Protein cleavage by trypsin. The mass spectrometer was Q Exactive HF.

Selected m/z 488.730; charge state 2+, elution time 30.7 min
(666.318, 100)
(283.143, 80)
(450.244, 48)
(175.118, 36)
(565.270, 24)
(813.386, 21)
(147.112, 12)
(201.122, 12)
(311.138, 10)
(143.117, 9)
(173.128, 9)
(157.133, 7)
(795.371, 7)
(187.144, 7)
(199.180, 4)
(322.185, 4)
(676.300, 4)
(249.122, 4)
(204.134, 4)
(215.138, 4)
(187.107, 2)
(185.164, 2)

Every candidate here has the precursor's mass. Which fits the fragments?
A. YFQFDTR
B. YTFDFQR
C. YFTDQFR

Choice C (YFTDQFR). Matched fragment ions of the b and y series: 4 for A, 5 for B and 7 for C.

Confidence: confident
Matched peaks: 175.118 = y1, 249.122 = int. FT, 311.138 = b2, 322.185 = y2, 450.244 = y3, 565.270 = y4, 666.318 = y5, 795.371 = y6-H2O, 813.386 = y6